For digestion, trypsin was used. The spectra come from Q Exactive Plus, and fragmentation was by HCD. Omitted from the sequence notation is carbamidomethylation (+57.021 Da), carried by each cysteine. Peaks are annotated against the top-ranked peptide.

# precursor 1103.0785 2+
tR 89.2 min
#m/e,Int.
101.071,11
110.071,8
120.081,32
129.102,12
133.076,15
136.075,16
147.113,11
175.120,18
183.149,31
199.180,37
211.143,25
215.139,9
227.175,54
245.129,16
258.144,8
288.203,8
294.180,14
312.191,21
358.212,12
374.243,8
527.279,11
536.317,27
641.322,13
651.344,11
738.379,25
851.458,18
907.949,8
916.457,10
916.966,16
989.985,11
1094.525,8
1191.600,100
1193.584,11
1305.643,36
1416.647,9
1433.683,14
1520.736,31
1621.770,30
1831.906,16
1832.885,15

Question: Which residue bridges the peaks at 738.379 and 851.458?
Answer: A gap of 113.079 fits leucine or isoleucine (L/I), residue mass 113.084.

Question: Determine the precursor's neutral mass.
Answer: Result 2204.142 Da; calc: (m/z − 1.00728) × 2.

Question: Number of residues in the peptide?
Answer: The peptide has 19 residues.

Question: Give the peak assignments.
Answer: y1+ 175.12; y2+ 288.20; y4+ 536.32; y5+ 651.34; y6+ 738.38; y7+ 851.46; y10+ 1191.60; y11+ 1305.64; y12+ 1433.68; y13+ 1520.74; y14+ 1621.77; y16+ 1831.91; y16++ 916.46; y17++ 989.99; b2+ 227.18; b3+ 374.24; y12-NH3+ 1416.65; y16-NH3++ 907.95; a2+ 199.18; internal PI-CO 183.15; internal PI 211.14; internal IT 215.14; internal FP 245.13; internal PIT-H2O 294.18; internal PIT 312.19; internal IFP 358.21; internal PITSQ 527.28; internal PITSQN 641.32; immonium Q 101.07; immonium F 120.08; y16++ isotope 916.97

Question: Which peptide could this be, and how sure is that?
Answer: LIFPITSQNPNELSDFTLR (confidence 99%)

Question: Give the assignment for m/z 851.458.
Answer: Ion y7+ is the peak at m/z 851.458: the last 7 residues (LSDFTLR), charge 1+.

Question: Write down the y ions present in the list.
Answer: y1, y2, y4, y5, y6, y7, y10, y11, y12, y13, y14, y16 and y17.